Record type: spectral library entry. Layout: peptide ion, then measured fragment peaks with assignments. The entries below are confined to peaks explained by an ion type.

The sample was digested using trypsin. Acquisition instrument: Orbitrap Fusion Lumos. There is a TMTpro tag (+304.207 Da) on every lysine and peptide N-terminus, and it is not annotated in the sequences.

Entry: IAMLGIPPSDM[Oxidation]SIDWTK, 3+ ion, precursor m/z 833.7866
159.09	5	Imm-W
282.14	7	PPS internal
300.12	3	PSD internal
305.21	8	intact tag
390.30	9	a1
397.17	23	PPSD internal
418.30	32	b1
447.15	3	PSDM[Oxidation] internal
451.32	35	y1
489.33	26	b2
544.21	5	PPSDM[Oxidation] internal
552.37	51	y2
592.38	4	a3
620.37	29	b3
631.24	7	PPSDM[Oxidation]S internal
733.46	17	b4
738.44	36	y3
766.90	26	y11-CH4SO 2+
790.48	100	b5
798.89	31	y11 2+
853.47	33	y4
875.57	17	a6
903.56	63	b6
966.56	8	y5
1053.58	9	y6
1136.62	3	y7-CH4SO
Confidence in the match: 0.99

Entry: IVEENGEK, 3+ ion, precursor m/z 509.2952
241.08	7	EE-H2O internal
259.09	3	EE internal
281.68	7	y2-H2O 2+
305.21	17	intact tag
390.30	20	a1
418.30	80	b1
451.32	100	y1
489.37	4	a2
517.37	67	b2
562.35	5	y2-H2O
580.36	14	y2
618.41	6	a3
619.37	1	y3-H2O
637.38	21	y3
646.41	53	b3
734.40	4	y4-NH3
747.45	5	a4
751.43	5	y4
757.44	3	b4-H2O
775.45	24	b4
889.49	2	b5
928.50	2	b6-H2O
929.49	1	b6-NH3
946.52	3	b6
Confidence in the match: 0.99

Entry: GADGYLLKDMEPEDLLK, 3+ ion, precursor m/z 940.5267
451.32	89	y1
548.30	79	b3
564.40	43	y2
677.49	50	y3
771.44	98	b9 2+
836.96	34	b10 2+
881.47	41	b6
901.48	61	b11 2+
994.55	39	b7
1018.61	100	y6
1128.59	52	b15 2+
1136.64	34	y14 2+
1278.70	41	y8
Confidence in the match: 0.99